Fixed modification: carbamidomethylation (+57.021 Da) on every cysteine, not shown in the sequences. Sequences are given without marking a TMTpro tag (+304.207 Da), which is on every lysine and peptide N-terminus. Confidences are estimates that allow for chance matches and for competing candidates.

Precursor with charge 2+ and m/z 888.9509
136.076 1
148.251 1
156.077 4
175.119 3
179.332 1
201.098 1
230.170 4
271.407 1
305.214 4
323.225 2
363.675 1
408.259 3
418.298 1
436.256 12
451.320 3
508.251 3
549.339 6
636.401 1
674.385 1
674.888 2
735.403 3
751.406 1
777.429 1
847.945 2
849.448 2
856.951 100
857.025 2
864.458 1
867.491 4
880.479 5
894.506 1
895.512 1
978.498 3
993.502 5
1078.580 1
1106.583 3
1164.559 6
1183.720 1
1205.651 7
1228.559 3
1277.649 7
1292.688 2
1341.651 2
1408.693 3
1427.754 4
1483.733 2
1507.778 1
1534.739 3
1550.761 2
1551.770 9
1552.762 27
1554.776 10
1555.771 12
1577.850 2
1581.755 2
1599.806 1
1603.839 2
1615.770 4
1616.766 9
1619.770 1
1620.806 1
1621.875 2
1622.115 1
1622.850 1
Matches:
1. MIGENSGLVSYM[Oxidation]R	near certain
Mods: oxidation on M12
Molecular formula: C69[13C]7H126N18[15N]2O24S2
Theoretical neutral mass: 1775.8871 Da
Error: +0.1 ppm
Bond coverage: 9 of 12
Protein match: EPM2A-interacting protein 1 (Epm2aip1, Q8VEH5)
Species: Mus musculus
Order taken from the database: G3-E4, S6-G7, Y11-M12
Ions assigned:
imm(Y)	136.076
y1+	175.119
whole tag	305.214
a1+	408.259
b1+	436.256
y4-CH4SO+	508.251
b2+	549.339
b4+	735.403
y7-CH4SO+	777.429
b5+	849.448
p-CH4SO++	856.951
y8-CH4SO+	864.458
y9-CH4SO+	978.498
b7+	993.502
b8+	1106.583
y11-CH4SO+	1164.559
b9+	1205.651
y11+	1228.559
y12-CH4SO+	1277.649
b10+	1292.688
y12+	1341.651

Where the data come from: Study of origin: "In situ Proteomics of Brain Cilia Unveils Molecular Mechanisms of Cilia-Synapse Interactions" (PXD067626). The sample derives from Mus musculus. Sample conditions: extract: streptavidin-enriched biotinylated proteins; fraction: fraction 8. The proteins underwent trypsin digestion. MS2 fragmentation method: HCD.